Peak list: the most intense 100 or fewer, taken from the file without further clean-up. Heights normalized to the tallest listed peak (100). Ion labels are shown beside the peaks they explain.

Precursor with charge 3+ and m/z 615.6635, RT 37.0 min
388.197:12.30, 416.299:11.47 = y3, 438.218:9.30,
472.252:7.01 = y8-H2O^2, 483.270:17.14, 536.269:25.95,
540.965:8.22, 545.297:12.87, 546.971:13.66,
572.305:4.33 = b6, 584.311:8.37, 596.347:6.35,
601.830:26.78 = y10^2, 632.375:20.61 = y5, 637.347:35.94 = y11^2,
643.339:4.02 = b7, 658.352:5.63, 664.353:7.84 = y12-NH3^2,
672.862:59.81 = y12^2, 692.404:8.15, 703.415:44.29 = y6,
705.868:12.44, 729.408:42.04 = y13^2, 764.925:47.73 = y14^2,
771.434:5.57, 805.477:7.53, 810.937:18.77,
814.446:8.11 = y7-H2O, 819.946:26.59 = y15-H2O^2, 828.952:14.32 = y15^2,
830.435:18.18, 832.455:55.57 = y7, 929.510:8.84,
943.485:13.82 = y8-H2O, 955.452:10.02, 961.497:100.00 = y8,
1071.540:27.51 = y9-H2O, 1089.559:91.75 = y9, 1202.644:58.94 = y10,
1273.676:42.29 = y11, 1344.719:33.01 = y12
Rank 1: TSQALAALQEEASELRK - 99%
PTMs: none
Elemental formula: C77H133N23O29
Monoisotopic mass: 1843.9640 Da
Mass error: +2.6 ppm
Matched intensity: 79%
Measured neutral mass: 1843.969 Da
Residues the ladder does not order: T1-S2, S13-E14, L15-K17

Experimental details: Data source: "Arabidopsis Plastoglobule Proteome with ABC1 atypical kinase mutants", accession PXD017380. Species of origin: Arabidopsis thaliana. Sample conditions: strain: Col-0; time: 2.5 weeks growth; medium: soil, 16 hour photoperiod. Protein digestion was performed with trypsin. Instrument: Q Exactive.